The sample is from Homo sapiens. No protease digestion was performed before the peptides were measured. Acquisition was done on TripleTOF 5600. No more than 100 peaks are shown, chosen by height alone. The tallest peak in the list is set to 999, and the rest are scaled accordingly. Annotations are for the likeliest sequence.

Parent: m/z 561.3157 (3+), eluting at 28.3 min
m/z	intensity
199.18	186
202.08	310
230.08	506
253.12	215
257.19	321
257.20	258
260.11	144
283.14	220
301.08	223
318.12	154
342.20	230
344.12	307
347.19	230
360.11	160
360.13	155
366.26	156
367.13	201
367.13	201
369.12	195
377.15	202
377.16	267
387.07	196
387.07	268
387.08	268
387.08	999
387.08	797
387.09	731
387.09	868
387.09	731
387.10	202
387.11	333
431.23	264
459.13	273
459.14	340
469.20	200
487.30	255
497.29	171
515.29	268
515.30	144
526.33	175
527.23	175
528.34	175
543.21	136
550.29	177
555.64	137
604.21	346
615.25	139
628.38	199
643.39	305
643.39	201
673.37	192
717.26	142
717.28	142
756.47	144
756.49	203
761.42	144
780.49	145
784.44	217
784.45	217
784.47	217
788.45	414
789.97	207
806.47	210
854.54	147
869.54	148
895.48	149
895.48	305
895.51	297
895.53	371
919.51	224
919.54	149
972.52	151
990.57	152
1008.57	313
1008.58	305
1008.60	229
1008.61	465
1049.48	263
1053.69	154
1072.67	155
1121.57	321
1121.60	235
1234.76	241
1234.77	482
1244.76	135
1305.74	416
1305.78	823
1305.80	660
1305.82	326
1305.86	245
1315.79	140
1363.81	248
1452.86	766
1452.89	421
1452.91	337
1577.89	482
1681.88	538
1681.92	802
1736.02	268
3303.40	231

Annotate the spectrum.
y2 +YA at 253.12, y7 at 780.49, y8 +D at 895.48, y9 +I at 1008.57, y11 +LI at 1234.76, y12 +A at 1305.78, y13 +F at 1452.86, y14²⁺ +D at 784.44, b2 +ND at 230.08, b3 +F at 377.15, y9-H2O at 990.57, b3-NH3 at 360.13, b14-NH3²⁺ at 788.45, a2 at 202.08, p-NH3³⁺ at 555.64, p at 1681.92

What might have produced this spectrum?
- NDFALIIDGKTLKYA, very strong

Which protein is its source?
Phospholipid-transporting ATPase IA (ATP8A1, Q9Y2Q0), residues 738 to 752.

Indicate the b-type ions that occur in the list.
b2 and b3.